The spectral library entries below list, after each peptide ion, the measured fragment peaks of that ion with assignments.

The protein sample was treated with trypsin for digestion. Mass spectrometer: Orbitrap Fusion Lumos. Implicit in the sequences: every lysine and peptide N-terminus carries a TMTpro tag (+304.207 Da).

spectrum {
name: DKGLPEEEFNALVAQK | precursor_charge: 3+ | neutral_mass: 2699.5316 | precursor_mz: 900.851
mz	RA	Annotation
2655.209	7
1952.095	5
1366.119	5
1273.704	6
1271.203	9
1270.207	7
1026.072	9	b13^2
1022.649	19	b4
976.531	26	b12^2
968.030	8	b12-17^2
962.542	6
954.027	11
933.611	10	y6
919.991	77	b11^2
895.181	6	prec-17^3
884.474	57	b10^2
879.461	6
862.568	19	y5
856.092	5
829.425	5
827.451	35	b9^2
813.454	15
753.918	35	b8^2
749.483	51	y4
745.531	8
745.199	5
739.921	10
689.398	20	b7^2
650.415	67	y3
624.876	11	b6^2
579.379	26	y2
562.353	8	y2-17
560.358	6	b5^2
511.827	28	b4^2
497.830	11
492.017	6
477.148	8
453.734	5
451.320	39	y1
426.775	6	b2^2
420.240	11	b1
392.497	5
388.288	6
384.230	4
346.672	4
305.215	6	intact tag
243.441	4
230.170	6
226.822	100
186.386	7
}
Confidence: confident

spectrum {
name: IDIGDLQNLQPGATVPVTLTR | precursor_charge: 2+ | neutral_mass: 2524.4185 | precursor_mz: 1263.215
mz	RA	Annotation
2371.300	26
2370.319	8
2369.271	11
2339.930	7
2122.212	6
2109.101	6
2048.901	6
1994.096	12
1881.008	13	y18 M+1
1879.990	9	y18
1707.964	20	y16
1467.831	13	y14 M+1
1466.835	10	y14
1415.789	24	b10 M+1
1414.781	22	b10
1353.800	7
1352.778	12	y13
1286.716	11	b9
1254.707	11	prec-17^2
1254.213	6	prec-18^2
1239.701	15	y12
1174.631	8
1173.642	17	b8
1111.647	74	y11
1059.600	17	b7
931.538	9	b6
886.530	6	y8
841.635	6
818.458	54	b5
785.484	6	y7
745.393	8
703.427	6	b4
686.418	37	y6
646.408	18	b3
533.324	55	b2
443.943	6
418.297	33	b1
390.303	12	a1
305.213	7	intact tag
264.542	5
243.386	5
230.169	8
226.832	40
226.816	100
225.416	5
125.218	5
}
Confidence: confident

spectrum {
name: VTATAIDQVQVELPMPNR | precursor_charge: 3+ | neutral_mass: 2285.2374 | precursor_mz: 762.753
mz	RA	Annotation
2038.458	6
1927.373	5
1203.690	10	b9
1182.634	15	y10
1176.640	9
1104.616	21	b8
1083.561	47	y9
1066.550	15
1065.542	7	y9-18
993.580	7
976.564	31	b7
955.502	37	y8
879.473	55
878.472	5
861.534	32	b6
856.432	51	y7
851.483	6
850.486	6
838.421	6	y7-18
751.426	19
748.452	100	b5
744.467	11
734.484	7
730.441	18	b5-18
727.390	40	y6
718.440	7
677.413	30	b4
663.383	5
661.425	26
659.402	23	b4-18
647.404	5
636.398	25
617.380	5
614.306	91	y5
602.349	15
597.280	11	y5-17
579.820	10
579.381	5
576.368	19	b3
564.407	6
552.814	7
547.340	12
517.253	5	y4
508.340	31
505.330	7	b2
488.786	8
479.780	7
451.320	22
447.173	7
445.243	10
440.240	12
434.257	13
431.271	33
404.283	16	b1
388.287	20
386.214	31	y3
374.729	30
369.188	12	y3-17
365.724	46
357.175	12	internal IDQ
348.102	10
339.211	12
330.206	23
305.214	15	intact tag
298.176	6
297.154	5
280.165	7
261.159	6
244.092	18	internal DQ
230.169	8
229.117	10	internal ID
228.134	11	internal QV
226.821	92
200.139	8	internal QV-28
}
Confidence: confident

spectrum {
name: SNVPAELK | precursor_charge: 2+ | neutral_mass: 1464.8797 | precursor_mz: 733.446
mz	RA	Annotation
1335.747	2
1310.767	40
1306.747	60
1304.754	28
1293.741	3
1292.760	3
1288.732	5
1287.729	1
1286.743	2
1236.723	5
1234.714	5
1233.720	2
1161.673	6
1155.647	1
1147.601	1
1075.585	1
1074.644	6	y7
1033.588	1
1015.572	11	b7
970.584	1
960.602	6	y6
902.488	20	b6
874.493	2	a6
861.534	100	y5
860.535	1
843.519	4	y5-18
773.446	7	b5
764.482	5	y4
724.933	10	prec-17^2
724.440	6	prec-18^2
706.418	6
702.401	11
700.398	4
693.445	12	y3
675.434	2	y3-18
632.373	2
630.367	1
629.358	1
620.338	1
605.357	68	b3
604.354	2
587.344	1	b3-18
577.362	38	a3
576.359	1
564.403	18	y2
557.325	2
506.289	47	b2
505.288	1
488.280	3	b2-18
478.293	4	a2
451.319	26	y1
431.270	2	y5^2
411.222	2	internal PAEL
392.246	10	b1
388.287	4
374.235	1	y4-17^2
364.252	2	a1
305.214	7	intact tag
298.138	3	internal PAE
292.183	1
233.186	4
232.176	6
230.169	9
226.831	2
226.815	5
}
Confidence: confident

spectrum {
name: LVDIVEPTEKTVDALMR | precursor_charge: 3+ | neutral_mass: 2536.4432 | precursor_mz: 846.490
mz	RA	Annotation
2228.196	14
2227.192	6
2021.080	6	y15
1894.075	6
1793.994	5
1751.935	5
1694.907	8	y12 M+1
1693.903	6	y12
1677.890	5
1565.871	21	y11 M+1
1564.862	15	y11
1538.788	5
1532.787	4
1468.817	7
1410.755	7
1409.732	9
1404.719	7
1403.729	5
1238.726	4
1206.163	11
1192.167	100
1191.667	32
1189.161	39
1188.655	17
1183.657	16
1117.134	9
1060.596	10
1024.593	11	b13^2
1011.549	9	y15^2 M+1
1011.043	6	y15^2
973.586	23	b6
967.576	4
954.030	24
953.535	6	y14^2
935.494	4
931.384	4
844.544	21	b5
840.819	7	prec-17^3
805.422	9	y7
783.437	35	y11^2 M+1
782.939	23	y11^2
745.479	33	b4
736.457	4
637.383	12
632.393	49	b3
631.389	4
619.365	8	y8^2
605.307	5	y5
544.442	4
517.365	19	b2
514.308	8
500.258	4
490.279	67	y4
477.109	5
464.774	8
458.771	4
451.322	5
418.298	43	b1
390.304	9	a1
328.185	7	internal VDI
321.853	5
305.216	7	intact tag
296.756	3
289.133	4	y2-17
249.926	3
235.640	4
230.170	13
226.830	33
226.814	43
209.565	4
175.118	13	y1
}
Confidence: confident